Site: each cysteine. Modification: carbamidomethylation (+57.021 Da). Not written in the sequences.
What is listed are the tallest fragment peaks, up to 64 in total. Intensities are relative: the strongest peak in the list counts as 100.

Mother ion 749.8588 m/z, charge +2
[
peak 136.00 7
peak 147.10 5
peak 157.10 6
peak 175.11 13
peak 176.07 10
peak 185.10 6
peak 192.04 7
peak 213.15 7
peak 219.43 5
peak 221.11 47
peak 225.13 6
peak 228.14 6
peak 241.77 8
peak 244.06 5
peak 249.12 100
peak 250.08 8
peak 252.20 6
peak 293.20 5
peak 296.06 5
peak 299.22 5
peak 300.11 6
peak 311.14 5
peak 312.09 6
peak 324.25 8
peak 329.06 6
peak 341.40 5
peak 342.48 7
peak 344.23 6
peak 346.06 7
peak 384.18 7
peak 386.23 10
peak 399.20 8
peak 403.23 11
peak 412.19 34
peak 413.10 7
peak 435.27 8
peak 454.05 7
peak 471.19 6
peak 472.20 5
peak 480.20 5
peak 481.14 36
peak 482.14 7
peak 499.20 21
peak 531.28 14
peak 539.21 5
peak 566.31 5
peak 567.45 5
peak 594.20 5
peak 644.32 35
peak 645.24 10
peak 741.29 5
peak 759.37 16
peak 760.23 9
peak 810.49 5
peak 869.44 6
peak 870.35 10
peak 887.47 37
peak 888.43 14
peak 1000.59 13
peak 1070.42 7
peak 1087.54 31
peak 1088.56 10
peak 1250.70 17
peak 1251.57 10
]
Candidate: [Ammonia-loss]-QHYSLQDLQNNR
Chance of being right: 0.99
Modified residues: ammonia loss on the N-terminus; Chemical formula: C63H95N21O22; Error: +4.7 ppm; Bond coverage: 9 of 11; Observed mass: 1497.703 Da; Residues whose order the peaks leave open: Q1-H2
Peak assignments: [(175.11, "y1"), (403.23, "y3"), (531.28, "y4"), (644.32, "y5"), (759.37, "y6"), (887.47, "y7"), (1000.59, "y8"), (1087.54, "y9"), (1250.70, "y10"), (249.12, "b2"), (412.19, "b3"), (499.20, "b4"), (157.10, "y1-H2O"), (386.23, "y3-NH3"), (869.44, "y7-H2O"), (870.35, "y7-NH3"), (481.14, "b4-H2O"), (594.20, "b5-H2O"), (221.11, "a2"), (384.18, "a3"), (471.19, "a4"), (136.00, "Y immonium"), (413.10, "b3 isotope"), (645.24, "y5 isotope"), (760.23, "y6 isotope"), (888.43, "y7 isotope"), (1088.56, "y9 isotope"), (1251.57, "y10 isotope")]

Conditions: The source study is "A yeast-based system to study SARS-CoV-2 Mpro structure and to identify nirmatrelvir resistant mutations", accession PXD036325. Organisms in this study: Saccharomyces cerevisiae and Caenorhabditis elegans. Experimental condition: strain: BY4741 pdr5 deletion; material: whole-cell lysate; medium: SC-Ura with 2% galactose; time: 6 h galactose induction. Acquisition was done on Orbitrap Fusion Lumos. Fragments were measured at unit resolution, so match them within 0.5 m/z.